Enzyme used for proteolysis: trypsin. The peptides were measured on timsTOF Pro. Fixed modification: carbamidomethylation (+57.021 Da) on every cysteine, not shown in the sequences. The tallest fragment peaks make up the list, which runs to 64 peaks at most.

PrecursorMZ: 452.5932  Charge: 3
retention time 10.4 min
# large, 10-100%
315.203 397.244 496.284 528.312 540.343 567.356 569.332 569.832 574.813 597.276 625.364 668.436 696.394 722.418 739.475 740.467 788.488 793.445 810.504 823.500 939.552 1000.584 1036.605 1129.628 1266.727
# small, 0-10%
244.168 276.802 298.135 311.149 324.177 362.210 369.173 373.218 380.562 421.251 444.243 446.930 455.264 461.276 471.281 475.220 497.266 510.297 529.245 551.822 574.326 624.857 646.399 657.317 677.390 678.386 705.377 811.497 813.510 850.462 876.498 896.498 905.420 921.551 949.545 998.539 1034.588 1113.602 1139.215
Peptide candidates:
1. AFTPEAAKKPAPK, confident
Mods: none; Molecular formula: C63H102N16O17; Matched intensity: 51%; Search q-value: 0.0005; Precursor neutral mass: 1354.758 Da
Fragment matches: 244.168 y2, 315.203 y3, 540.343 y5, 668.436 y6, 739.475 y7, 810.504 y8, 939.552 y9, 1036.605 y10, 569.332 y11(2+), 397.244 y8-NH3(2+), 921.551 y9-H2O, 461.276 y9-H2O(2+), 510.297 y10-NH3(2+), 1266.727 y12-H2O, 298.135 PEA internal, 369.173 PEAA internal, 497.266 PEAAK internal, 625.364 PEAAKK internal, 569.832 y11(2+) 13C